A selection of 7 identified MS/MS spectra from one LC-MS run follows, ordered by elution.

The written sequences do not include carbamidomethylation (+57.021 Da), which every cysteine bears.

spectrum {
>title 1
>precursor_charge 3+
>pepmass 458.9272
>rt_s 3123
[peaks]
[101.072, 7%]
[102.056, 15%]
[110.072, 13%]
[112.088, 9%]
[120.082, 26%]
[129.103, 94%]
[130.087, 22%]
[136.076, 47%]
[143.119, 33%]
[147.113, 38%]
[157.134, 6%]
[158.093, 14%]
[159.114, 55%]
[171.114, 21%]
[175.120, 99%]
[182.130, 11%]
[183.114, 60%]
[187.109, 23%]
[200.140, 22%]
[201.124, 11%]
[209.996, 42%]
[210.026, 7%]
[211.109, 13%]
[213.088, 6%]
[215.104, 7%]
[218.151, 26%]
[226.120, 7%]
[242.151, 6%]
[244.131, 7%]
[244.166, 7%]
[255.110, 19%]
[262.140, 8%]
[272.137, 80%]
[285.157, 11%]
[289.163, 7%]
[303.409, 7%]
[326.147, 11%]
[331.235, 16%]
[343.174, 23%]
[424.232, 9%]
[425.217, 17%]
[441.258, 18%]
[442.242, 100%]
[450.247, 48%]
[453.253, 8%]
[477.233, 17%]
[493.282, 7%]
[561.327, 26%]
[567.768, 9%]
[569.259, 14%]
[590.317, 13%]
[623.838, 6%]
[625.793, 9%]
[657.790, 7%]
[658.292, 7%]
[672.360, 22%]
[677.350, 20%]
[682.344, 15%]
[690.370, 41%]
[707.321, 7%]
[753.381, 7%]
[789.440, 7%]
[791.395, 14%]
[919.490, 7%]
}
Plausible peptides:
#1 KDVLKNSIENSK - 0.90
Formula: C58H103N17O21; Cleavages seen: 8 of 11; Species: Drosophila melanogaster
Labelled peaks: immonium E 102.056; y1-H2O 129.103; y1-NH3 130.087; y1 147.113; b2-H2O 226.120; b2 244.131; b8-NH3^2+ 441.258; precursor-NH3^3+ 453.253; y4 477.233; y5 590.317; y11^2+ 623.838; y6 677.350; y7 791.395; y8 919.490

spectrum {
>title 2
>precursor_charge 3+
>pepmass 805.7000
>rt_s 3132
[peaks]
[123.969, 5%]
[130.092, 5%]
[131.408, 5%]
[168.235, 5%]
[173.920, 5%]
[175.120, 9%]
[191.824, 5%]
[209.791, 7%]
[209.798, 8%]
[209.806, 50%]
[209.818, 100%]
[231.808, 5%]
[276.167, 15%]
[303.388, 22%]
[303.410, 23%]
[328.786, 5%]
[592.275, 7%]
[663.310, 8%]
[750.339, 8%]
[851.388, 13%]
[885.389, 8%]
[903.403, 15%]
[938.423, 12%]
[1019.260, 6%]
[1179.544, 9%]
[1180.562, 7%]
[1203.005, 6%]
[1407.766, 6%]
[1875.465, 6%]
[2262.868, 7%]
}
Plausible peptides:
#1 QREEAMGTPSTTSTSTSASGGDTR - 0.90
Formula: C92H155N31O43S; Cleavages seen: 8 of 23; Species: Drosophila melanogaster
Labelled peaks: y1 175.120; y2 276.167; y6 592.275; y7 663.310; y8 750.339; y9 851.388; b8-H2O 885.389; b8 903.403; y10 938.423

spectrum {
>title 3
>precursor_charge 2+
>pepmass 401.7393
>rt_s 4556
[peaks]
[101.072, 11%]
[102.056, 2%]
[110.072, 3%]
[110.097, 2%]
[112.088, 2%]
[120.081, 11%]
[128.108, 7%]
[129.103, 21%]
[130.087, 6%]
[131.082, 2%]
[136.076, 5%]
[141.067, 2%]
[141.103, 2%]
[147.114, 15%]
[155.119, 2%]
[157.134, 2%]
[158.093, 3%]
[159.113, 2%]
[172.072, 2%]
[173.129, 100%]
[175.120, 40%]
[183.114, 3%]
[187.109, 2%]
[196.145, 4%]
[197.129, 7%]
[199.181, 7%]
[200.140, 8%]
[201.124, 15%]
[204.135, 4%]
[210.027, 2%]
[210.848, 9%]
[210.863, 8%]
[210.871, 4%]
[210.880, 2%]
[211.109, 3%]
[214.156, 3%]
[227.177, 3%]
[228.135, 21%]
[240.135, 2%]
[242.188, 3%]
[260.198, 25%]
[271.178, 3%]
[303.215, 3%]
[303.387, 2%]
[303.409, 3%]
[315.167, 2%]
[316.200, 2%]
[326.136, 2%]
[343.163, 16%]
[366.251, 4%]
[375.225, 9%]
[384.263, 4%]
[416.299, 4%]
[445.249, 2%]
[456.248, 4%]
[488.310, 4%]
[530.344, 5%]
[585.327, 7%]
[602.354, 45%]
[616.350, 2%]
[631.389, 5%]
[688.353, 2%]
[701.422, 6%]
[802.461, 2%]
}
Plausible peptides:
#1 TVNLDLK - 0.99
Formula: C35H63N9O12; Cleavages seen: 6 of 6
Labelled peaks: y1-H2O 129.103; y1-NH3 130.087; y1 147.114; a2 173.129; b2-H2O 183.114; int NL-CO 200.140; b2 201.124; int NL 228.135; y2-H2O 242.188; y2 260.198; b3 315.167; int NLD 343.163; y3 375.225; int NLDL 456.248; y4 488.310; y5-NH3 585.327; y5 602.354; y6 701.422

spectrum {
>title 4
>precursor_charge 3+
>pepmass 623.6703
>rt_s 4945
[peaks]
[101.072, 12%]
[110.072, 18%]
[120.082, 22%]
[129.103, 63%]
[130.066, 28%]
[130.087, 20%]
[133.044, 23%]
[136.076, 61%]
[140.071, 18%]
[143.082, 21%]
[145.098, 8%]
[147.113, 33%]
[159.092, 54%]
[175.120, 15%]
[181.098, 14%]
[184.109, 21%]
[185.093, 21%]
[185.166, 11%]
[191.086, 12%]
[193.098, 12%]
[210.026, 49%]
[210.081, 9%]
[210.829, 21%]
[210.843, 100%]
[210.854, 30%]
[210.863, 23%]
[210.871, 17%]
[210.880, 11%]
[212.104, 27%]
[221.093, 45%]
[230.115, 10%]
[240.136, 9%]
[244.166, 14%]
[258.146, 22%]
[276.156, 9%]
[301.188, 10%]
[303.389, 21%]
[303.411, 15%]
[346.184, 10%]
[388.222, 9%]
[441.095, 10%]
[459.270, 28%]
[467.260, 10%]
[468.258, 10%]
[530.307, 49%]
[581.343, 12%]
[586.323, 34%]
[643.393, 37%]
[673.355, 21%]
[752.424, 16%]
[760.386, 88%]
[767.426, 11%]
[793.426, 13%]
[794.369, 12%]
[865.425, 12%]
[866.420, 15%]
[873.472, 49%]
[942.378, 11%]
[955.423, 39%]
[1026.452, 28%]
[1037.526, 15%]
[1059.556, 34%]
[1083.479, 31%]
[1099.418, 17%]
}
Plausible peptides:
#1 QTPNKQIWLSSPTSGPK - 0.99
Formula: C83H133N23O26; Cleavages seen: 10 of 16; Species: Drosophila melanogaster
Labelled peaks: a1 101.072; y1-H2O 129.103; y1-NH3 130.087; y1 147.113; immonium W 159.092; b2-H2O 212.104; b2 230.115; y2 244.166; y3 301.188; y4 388.222; int PNKQ 468.258; int PNKQI 581.343; y6 586.323; y7 673.355; y8 760.386; int PNKQIW 767.426; b7-NH3 793.426; y9 873.472; y10 1059.556

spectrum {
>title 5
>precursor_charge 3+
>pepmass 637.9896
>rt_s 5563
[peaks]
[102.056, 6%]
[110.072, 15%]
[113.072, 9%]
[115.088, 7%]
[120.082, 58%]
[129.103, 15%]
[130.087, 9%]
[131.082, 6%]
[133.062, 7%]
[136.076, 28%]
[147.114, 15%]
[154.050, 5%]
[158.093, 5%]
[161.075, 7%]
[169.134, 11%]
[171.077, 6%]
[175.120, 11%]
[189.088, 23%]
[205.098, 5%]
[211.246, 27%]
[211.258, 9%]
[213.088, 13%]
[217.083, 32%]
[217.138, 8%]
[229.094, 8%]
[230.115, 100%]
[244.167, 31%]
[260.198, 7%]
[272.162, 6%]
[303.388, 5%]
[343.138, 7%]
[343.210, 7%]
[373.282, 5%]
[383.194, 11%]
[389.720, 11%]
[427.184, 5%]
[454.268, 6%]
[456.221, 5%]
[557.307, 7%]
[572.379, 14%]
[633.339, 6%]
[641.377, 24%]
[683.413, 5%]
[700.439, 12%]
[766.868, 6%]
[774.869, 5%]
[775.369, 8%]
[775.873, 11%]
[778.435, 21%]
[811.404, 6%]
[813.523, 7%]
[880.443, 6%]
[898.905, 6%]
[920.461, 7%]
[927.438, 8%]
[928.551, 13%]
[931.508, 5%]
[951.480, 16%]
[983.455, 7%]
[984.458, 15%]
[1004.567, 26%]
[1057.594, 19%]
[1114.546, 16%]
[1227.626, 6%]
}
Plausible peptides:
#1 KPIDPEEAAYINNGGIPN - 0.90
Formula: C84H130N22O29; Cleavages seen: 7 of 17; Species: Drosophila melanogaster
Labelled peaks: immonium E 102.056; y1 133.062; immonium Y 136.076; y2-NH3 213.088; int NGG 229.094; y2 230.115; int NNGG 343.138; y4-NH3 383.194; int PEEA 427.184; b4 454.268; b8 880.443; b9 951.480; b10 1114.546; b11 1227.626

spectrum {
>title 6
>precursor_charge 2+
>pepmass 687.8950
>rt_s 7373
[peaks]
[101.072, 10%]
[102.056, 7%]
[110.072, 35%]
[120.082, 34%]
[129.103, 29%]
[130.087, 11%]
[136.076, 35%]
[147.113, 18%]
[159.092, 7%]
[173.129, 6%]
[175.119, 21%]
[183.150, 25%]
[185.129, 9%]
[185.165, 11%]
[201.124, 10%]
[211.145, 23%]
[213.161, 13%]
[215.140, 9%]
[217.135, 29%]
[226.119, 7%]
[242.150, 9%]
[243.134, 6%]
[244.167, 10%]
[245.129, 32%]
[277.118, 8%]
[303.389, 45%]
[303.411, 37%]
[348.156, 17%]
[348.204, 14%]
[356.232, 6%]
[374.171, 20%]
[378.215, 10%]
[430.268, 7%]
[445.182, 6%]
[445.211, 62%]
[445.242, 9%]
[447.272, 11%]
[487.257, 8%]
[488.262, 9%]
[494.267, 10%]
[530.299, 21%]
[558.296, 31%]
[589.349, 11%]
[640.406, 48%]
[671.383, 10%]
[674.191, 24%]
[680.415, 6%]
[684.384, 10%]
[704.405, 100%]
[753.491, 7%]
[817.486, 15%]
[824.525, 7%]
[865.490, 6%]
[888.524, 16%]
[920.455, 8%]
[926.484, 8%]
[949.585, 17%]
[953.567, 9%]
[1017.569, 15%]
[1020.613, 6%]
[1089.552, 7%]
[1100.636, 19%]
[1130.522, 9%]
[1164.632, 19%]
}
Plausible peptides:
#1 IPFEAIPISM(ox)LK - 0.99
Formula: C65H107N13O17S; Cleavages seen: 7 of 11; Species: Drosophila melanogaster
Labelled peaks: immonium E 102.056; immonium F 120.082; y1-H2O 129.103; y1-NH3 130.087; y1 147.113; a2 183.150; b2 211.145; int FEA 348.156; int PFE 374.171; y4-CH4SO 430.268; int PFEA 445.211; b4 487.257; y4 494.267; a5 530.299; b5 558.296; y6-CH4SO 640.406; b6 671.383; y6 704.405; y7-CH4SO 753.491; y7 817.486; y8-CH4SO 824.525; y8 888.524; y9-CH4SO 953.567; y9 1017.569; y10-CH4SO 1100.636; y10 1164.632

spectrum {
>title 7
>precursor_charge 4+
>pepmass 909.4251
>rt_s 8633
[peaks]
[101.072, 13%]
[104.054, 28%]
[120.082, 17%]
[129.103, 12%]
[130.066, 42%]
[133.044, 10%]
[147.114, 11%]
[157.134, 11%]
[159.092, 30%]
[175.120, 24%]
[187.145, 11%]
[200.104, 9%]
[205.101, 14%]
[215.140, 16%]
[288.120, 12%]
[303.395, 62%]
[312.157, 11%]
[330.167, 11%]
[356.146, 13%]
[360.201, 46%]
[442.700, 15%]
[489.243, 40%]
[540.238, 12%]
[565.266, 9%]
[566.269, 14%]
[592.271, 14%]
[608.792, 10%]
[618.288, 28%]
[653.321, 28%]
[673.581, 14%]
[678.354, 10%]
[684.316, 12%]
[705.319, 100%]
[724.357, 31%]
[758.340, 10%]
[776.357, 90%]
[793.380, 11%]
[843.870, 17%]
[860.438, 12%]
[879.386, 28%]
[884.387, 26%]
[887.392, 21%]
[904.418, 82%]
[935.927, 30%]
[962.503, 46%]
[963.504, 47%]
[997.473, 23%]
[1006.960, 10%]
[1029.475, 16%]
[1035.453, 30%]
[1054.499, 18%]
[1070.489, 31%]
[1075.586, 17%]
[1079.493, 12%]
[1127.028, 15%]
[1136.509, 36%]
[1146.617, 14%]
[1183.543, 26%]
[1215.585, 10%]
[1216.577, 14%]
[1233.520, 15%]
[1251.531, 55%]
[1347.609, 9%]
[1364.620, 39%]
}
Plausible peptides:
#1 RHDMIACLGETTGEDALWTILDTMQASEEGQR - 0.99
Formula: C150H240N44O55S3; Cleavages seen: 23 of 31
Labelled peaks: immonium Q 101.072; immonium M 104.054; immonium C(cam) 133.044; immonium W 159.092; y1 175.120; int TI-CO 187.145; int QA 200.104; b3^2+ 205.101; int TI 215.140; int GET 288.120; int LDT-H2O 312.157; int LDT 330.167; y3 360.201; b7^2+ 442.700; y4 489.243; b4 540.238; b10^2+ 592.271; y5 618.288; b5 653.321; b12-H2O^2+ 684.316; y6 705.319; b6 724.357; y7-H2O 758.340; y7 776.357; b15^2+ 843.870; b16^2+ 879.386; b7 884.387; y8-NH3 887.392; y8 904.418; b17^2+ 935.927; b8 997.473; y9 1035.453; b9 1054.499; b19-H2O^2+ 1070.489; b19^2+ 1079.493; b20-H2O^2+ 1127.028; y10 1136.509; b10 1183.543; y11-H2O 1233.520; y11 1251.531; y12-NH3 1347.609; y12 1364.620

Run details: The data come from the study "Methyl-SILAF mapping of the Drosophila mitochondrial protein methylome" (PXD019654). Origin (species): Drosophila melanogaster. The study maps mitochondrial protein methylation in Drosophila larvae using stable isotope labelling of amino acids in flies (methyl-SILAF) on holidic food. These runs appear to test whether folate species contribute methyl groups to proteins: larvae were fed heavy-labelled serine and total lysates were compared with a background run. Digestion was done with trypsin. The data were collected using HCD fragmentation.